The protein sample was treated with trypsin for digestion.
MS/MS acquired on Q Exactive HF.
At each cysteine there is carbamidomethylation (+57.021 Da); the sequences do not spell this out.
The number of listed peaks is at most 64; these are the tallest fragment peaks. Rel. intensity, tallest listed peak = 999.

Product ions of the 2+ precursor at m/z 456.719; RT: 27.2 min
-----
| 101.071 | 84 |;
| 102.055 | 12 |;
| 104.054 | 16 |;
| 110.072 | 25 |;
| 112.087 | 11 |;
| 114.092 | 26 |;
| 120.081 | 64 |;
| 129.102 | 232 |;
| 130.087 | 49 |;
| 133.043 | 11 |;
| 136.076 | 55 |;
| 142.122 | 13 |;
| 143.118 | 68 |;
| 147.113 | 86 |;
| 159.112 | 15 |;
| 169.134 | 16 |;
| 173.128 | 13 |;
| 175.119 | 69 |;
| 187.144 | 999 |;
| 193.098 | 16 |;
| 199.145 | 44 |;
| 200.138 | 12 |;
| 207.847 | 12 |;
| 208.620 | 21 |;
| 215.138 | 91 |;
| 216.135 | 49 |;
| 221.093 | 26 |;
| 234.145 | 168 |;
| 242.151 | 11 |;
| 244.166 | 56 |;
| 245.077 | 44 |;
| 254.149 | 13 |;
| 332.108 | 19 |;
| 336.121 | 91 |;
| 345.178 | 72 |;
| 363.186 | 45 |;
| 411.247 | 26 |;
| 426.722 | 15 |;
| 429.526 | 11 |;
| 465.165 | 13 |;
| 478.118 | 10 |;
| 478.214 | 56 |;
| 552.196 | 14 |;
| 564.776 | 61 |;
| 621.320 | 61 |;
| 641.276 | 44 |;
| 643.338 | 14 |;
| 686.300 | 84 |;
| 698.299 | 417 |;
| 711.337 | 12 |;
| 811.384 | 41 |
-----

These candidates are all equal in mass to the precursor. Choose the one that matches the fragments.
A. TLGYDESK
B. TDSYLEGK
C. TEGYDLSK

Option: A; peptide: TLGYDESK.

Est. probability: 0.99
Identified fragments: 147.113 is y1, 234.145 is y2, 363.186 is y3, 478.214 is y4, 641.276 is y5, 698.299 is y6, 811.384 is y7, 215.138 is b2, 129.102 is y1-H2O, 130.087 is y1-NH3, 216.135 is y2-H2O, 345.178 is y3-H2O, 254.149 is b3-H2O, 187.144 is a2, 244.166 is a3, 193.098 is int. GY-CO, 221.093 is int. GY, 245.077 is int. DE, 332.108 is int. DES, 336.121 is int. GYD, 465.165 is int. GYDE, 102.055 is E immonium, 136.076 is Y immonium